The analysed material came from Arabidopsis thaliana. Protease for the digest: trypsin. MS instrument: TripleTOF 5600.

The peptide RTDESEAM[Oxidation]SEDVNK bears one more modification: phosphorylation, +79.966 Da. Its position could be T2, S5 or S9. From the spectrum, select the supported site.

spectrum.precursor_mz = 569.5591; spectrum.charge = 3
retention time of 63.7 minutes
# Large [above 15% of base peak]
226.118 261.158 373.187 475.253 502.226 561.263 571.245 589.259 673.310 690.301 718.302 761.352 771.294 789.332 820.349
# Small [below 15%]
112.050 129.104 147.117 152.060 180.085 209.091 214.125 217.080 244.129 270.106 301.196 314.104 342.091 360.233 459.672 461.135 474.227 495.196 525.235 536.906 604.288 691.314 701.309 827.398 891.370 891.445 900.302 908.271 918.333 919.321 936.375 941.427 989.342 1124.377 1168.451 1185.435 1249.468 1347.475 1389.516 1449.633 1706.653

When tested against b_5 at 589.259, b_6 at 718.302 and b_7 at 789.332, the placement at S9 holds and the placement at S5 does not. Evidence: b_4 at 502.226, b_5 at 589.259 and b_6 at 718.302. Fits S9. Does not fit T2. S9 bears the modification, and the peptide is RTDESEAM[Oxidation]S[Phospho]EDVNK.

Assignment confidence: almost certain
Matched peaks: b_6 at 718.302; b_4 at 502.226; b_5 at 589.259; b_5-H2O at 571.245; b_7 at 789.332; b_3 at 373.187; y_6-H3PO4 at 673.310; y_6 at 771.294; y_7-H3PO4 at 820.349; y_2 at 261.158; y_4 at 475.253; a_5 at 561.263; precursor at 1706.653; y_1-H2O at 129.104; b_8 at 936.375; y_7++ at 459.672; y_5 at 604.288; y_7 at 918.333; y_2-NH3 at 244.129; precursor-H3PO4+++ at 536.906; b_11-H3PO4 at 1249.468; y_7-H2O at 900.302